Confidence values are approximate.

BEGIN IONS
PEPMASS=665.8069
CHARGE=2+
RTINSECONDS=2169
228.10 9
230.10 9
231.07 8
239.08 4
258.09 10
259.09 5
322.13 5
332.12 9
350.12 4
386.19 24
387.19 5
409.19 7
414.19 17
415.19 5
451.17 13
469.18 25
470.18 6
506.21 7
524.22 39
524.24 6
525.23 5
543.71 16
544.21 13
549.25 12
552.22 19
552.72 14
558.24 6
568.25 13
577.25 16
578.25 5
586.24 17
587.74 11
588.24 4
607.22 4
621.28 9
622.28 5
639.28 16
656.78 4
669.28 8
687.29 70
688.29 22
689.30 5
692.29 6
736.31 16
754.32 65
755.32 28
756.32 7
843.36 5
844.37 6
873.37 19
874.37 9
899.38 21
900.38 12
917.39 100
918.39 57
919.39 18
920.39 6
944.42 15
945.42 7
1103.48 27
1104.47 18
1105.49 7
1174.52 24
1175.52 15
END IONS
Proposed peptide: GVAWYDAVHTPD, high
Modifications: none | Elemental formula: C61H83N15O19 | Monoisotopic mass: 1329.5990 Da | Error: +0.2 ppm | Backbone bonds with an ion: 9 of 11 | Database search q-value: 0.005 | Peptide ends: one end was not made by the enzyme | Order not shown by the fragments: G1-V2, P11-D12
What each peak is:
228.10: b3
231.07: y2
332.12: y3
386.19: a4
414.19: b4
415.19: b4 isotope
451.17: y4-H2O
469.18: y4
470.18: y4 isotope
549.25: a5
552.22: y9²⁺
568.25: y5
577.25: b5
578.25: b5 isotope
587.74: y10²⁺
621.28: y6-H2O
639.28: y6
656.78: precursor-H2O²⁺
692.29: b6
736.31: y7-H2O
754.32: y7
755.32: y7 isotope
844.37: b8-H2O
899.38: y8-H2O
900.38: y8-H2O isotope
917.39: y8
918.39: y8 isotope
1103.48: y9
1104.47: y9 isotope
1174.52: y10
1175.52: y10 isotope

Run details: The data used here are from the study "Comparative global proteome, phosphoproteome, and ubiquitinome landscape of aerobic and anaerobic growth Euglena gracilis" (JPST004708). Organism(s): Euglena gracilis. Recorded for this sample: strain: NIES-48; material: cells; treatment: aerobic; medium: nitrogen-free modified Cramer-Myers medium pH 3.5; extract: K-epsilon-GG ubiquitin remnant peptide enrichment; method: timsTOF HT, 60 min gradient, DDA. Digestion protease: trypsin. Fragment masses are of low resolution, good to about 0.5 m/z.